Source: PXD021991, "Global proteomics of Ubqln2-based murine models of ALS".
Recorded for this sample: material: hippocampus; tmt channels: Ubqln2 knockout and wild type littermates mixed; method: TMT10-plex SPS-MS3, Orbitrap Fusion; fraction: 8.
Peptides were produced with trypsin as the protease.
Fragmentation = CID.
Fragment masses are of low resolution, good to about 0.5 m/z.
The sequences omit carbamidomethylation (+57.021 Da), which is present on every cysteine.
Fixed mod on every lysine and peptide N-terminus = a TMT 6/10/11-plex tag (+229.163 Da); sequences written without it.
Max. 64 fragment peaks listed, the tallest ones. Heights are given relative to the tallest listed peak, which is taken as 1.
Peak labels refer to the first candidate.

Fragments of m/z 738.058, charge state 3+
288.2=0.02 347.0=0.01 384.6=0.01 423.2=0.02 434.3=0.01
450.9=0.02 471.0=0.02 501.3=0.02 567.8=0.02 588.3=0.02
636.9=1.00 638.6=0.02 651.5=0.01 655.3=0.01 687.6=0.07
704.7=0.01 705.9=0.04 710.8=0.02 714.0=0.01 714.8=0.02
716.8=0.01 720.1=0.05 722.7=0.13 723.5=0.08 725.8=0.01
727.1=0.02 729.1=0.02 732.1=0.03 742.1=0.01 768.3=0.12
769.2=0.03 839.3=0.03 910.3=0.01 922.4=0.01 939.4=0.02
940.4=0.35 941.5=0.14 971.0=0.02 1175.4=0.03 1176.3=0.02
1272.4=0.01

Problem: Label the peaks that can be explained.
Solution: 768.3: y7; 1175.4: y12; 636.9: y13++ +P; 940.4: b8; 722.7: b14++; 971.0: b19++; 732.1: parent-H2O+++; 769.2: y7 13C; 941.5: b8 13C; 1176.3: y12 13C

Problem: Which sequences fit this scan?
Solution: GPSPSSPTPPPAAAPAEQAPR
Certainty: firm, 99%

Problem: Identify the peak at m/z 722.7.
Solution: The ion observed at m/z 722.7 is b14++. It represents the first 14 residues (GPSPSSPTPPPAAA), charge 2+.